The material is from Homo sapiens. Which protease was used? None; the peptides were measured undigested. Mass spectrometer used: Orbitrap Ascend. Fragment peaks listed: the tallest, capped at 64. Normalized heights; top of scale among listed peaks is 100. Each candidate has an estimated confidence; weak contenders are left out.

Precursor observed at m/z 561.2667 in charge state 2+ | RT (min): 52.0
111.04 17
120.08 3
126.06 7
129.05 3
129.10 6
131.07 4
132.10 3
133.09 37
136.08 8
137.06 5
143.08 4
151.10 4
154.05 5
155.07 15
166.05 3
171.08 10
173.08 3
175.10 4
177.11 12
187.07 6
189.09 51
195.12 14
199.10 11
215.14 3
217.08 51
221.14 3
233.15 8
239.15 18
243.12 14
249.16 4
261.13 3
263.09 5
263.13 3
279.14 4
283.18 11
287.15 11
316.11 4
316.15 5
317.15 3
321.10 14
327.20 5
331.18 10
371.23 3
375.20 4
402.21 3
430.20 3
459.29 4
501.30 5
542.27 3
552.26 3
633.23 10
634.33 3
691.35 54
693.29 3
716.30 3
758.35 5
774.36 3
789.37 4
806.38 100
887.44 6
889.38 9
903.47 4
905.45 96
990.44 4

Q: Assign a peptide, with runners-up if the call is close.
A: SEVDGNRMTL
Posterior probability: 99%

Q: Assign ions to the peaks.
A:
- 132.10: y1
- 233.15: y2
- 634.33: y5
- 691.35: y6
- 806.38: y7
- 905.45: y8
- 217.08: b2
- 316.15: b3
- 758.35: b7
- 889.38: b8
- 215.14: y2-H2O
- 887.44: y8-H2O
- 189.09: a2
- 552.26: p-H2O++

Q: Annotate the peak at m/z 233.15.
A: Ion: y2. m/z: 233.15. Corresponds to the last 2 residues (TL), charge 1+.